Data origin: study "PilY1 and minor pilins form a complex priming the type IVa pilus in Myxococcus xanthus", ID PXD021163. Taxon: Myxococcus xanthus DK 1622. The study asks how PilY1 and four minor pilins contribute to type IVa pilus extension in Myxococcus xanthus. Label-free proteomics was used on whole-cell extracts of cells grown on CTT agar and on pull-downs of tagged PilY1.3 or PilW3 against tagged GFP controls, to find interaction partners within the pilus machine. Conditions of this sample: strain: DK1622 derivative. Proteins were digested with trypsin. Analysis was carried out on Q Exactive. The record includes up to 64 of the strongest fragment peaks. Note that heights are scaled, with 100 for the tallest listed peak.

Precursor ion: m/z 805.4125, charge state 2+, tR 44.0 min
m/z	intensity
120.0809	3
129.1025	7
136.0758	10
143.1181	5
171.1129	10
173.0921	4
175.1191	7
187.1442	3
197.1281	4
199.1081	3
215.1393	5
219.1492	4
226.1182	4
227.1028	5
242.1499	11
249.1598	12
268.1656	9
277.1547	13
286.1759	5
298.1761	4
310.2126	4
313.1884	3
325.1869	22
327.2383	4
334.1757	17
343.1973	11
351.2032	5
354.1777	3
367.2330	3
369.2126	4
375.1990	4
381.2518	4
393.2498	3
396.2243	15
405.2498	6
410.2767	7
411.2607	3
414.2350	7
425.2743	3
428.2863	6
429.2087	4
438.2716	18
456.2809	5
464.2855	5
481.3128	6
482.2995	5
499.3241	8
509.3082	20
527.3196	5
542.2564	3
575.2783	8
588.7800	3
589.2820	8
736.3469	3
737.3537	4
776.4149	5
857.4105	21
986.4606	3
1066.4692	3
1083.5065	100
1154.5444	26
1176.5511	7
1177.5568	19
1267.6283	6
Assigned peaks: y1 = 175.1191 | y3 = 375.1990 | y5 = 575.2783 | y8 = 857.4105 | y8++ = 429.2087 | y9 = 986.4606 | y10 = 1083.5065 | y10++ = 542.2564 | y11 = 1154.5444 | y12 = 1267.6283 | b2 = 171.1129 | b3 = 242.1499 | b4 = 343.1973 | b5 = 456.2809 | b6 = 527.3196 | b4-H2O = 325.1869 | b5-H2O = 438.2716 | b6-H2O = 509.3082 | a2 = 143.1181 | a5 = 428.2863 | a6 = 499.3241 | internal AT = 173.0921 | internal TL-CO = 187.1442 | internal TL-H2O = 197.1281 | internal PE-CO = 199.1081 | internal TL = 215.1393 | internal PE = 227.1028 | internal LAT-H2O = 268.1656 | internal LAT = 286.1759 | internal PANA = 354.1777
Candidate peptides:
* GLATLAPEPANAEAER | firm, 99%
Modifications: none; Precursor mass error: -0.2 ppm; Bond coverage: 10 of 15; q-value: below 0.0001; Source protein: Phenylalanine--tRNA ligase beta subunit (pheT, Q1D6D9); Location: 494-509; Protein's organism: Myxococcus xanthus; Neutral mass: 1608.810 Da